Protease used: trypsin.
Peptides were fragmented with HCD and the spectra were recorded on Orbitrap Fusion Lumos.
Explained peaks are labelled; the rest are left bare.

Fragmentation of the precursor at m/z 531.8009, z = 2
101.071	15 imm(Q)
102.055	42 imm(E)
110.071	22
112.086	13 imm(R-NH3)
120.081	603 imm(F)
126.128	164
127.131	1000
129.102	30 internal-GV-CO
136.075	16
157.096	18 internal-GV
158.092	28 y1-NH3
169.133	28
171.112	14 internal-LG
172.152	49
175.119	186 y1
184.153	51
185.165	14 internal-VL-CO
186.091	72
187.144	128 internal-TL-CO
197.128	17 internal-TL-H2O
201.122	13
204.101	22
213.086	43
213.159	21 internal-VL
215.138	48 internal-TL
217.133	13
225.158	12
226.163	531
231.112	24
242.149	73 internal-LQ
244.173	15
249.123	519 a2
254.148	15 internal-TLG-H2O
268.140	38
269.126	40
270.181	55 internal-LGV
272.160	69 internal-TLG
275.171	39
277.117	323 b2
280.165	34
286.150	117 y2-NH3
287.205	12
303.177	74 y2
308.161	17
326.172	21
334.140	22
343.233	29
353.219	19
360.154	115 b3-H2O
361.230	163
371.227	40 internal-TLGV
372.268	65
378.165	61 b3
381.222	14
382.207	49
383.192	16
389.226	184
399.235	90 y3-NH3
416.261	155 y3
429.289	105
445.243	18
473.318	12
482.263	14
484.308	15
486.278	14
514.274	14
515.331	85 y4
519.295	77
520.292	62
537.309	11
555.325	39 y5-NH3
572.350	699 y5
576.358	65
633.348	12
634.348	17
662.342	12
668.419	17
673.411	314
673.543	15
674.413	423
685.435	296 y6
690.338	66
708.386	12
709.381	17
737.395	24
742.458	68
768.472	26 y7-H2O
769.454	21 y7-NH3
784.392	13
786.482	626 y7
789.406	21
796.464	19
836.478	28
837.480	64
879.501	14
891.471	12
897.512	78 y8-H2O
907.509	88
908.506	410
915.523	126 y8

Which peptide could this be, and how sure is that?
  FETLGVLQR | 99%

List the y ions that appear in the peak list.
y1, y2, y3, y4, y5, y6, y7 and y8.

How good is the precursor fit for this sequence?
Calculation gives m/z 531.8007, hence an error of +0.3 ppm.